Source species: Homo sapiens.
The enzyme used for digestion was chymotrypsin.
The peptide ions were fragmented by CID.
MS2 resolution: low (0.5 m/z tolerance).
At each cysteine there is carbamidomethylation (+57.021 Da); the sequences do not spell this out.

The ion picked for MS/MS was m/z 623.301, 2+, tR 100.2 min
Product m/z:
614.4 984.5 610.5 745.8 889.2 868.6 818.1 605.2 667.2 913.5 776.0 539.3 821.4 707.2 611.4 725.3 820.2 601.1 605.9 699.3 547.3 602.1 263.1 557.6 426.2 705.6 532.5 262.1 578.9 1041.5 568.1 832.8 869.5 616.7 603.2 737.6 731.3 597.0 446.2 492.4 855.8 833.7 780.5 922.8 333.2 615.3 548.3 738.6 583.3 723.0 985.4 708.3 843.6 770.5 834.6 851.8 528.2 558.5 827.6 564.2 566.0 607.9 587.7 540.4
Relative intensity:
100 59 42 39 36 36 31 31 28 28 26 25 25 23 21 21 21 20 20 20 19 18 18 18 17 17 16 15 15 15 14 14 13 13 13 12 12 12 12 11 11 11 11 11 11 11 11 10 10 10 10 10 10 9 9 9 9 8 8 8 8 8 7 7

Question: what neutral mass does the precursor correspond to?
First m/z − 1.00728, then × 2: 1244.587 Da.

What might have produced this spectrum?
VAPGTLCDVAGW
Confidence: 99%

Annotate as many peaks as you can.
614.4: p-H2O++ | 984.5: b10 | 913.5: b9 | 539.3: b6 | 707.2: y6 | 820.2: y7 | 699.3: b7 | 547.3: y5 | 426.2: b5 | 262.1: y2 | 1041.5: b11 | 333.2: y3 | 985.4: b10 isotope | 708.3: y6 isotope | 540.4: b6 isotope